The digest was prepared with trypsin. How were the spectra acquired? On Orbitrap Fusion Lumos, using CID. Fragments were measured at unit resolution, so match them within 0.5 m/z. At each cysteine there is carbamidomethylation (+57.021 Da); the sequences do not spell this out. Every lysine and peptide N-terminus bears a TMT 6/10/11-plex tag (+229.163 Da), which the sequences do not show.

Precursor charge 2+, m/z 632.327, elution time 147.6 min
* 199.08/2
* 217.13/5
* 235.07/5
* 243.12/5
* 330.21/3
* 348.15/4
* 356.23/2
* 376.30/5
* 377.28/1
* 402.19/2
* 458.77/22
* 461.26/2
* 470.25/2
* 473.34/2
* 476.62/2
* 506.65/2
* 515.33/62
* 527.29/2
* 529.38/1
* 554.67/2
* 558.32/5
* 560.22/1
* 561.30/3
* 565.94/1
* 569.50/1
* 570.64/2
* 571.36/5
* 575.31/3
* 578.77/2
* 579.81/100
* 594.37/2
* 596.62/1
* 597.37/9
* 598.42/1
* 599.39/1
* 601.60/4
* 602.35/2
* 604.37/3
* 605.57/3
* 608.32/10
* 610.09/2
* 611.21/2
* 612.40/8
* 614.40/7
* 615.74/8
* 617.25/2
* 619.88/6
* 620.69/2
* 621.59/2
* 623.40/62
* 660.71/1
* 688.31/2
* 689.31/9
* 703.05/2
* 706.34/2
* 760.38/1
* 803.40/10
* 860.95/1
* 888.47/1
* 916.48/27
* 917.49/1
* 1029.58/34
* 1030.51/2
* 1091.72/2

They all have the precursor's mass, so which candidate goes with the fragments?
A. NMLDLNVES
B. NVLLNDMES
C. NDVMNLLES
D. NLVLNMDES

C
Totals of matched b and y ions: 4 for A, 2 for B, 11 for C and 2 for D.

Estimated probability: 0.99
Peak identities: 217.13 (y2-H2O+), 235.07 (y2+), 330.21 (y3-H2O+), 348.15 (y3+), 461.26 (y4+), 575.31 (y5+), 623.40 (p-H2O++), 688.31 (y6-H2O+), 689.31 (b4+), 706.34 (y6+), 803.40 (b5+), 916.48 (b6+), 917.49 (b6+ isotope), 1029.58 (b7+), 1030.51 (b7+ isotope)